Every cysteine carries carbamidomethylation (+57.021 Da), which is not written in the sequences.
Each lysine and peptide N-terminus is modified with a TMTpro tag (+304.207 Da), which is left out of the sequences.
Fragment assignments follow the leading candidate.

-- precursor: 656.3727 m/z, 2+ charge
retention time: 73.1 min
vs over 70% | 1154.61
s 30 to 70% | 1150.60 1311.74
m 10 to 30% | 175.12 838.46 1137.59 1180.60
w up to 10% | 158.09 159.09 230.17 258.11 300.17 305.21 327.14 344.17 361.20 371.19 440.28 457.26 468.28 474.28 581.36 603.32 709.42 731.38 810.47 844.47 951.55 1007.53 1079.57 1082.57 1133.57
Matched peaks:
y1 +R	175.12
y2 +W	361.20
y3 +L	474.28
y4 +E	603.32
y5 +Q	731.38
y6 +I	844.47
b1 +Y	468.28
b2 +I	581.36
b3 +Q	709.42
b4 +E	838.46
b5 +L	951.55
y1-NH3	158.09
y2-NH3	344.17
y3-NH3	457.26
a1	440.28
a4	810.47
p	1311.74
internal IQE	371.19
Imm-W	159.09
whole tag	305.21
Match: YIQELWR 99%
Mods: only the fixed ones
Elemental formula: C56[13C]7H95N13[15N]2O15
Bond coverage: 6 of 6
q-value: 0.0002
Order not fixed by the main ion series: none

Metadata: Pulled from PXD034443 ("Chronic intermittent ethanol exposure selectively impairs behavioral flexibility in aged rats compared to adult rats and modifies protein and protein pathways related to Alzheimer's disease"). This sample is of Rattus norvegicus origin. Sample details: material: hippocampus; time: aged (70 weeks old at start); tmt mix: ethanol gavage and water gavage rats; fraction: 10. The peptides come from proteins digested with trypsin. Instrument of acquisition: Q Exactive HF.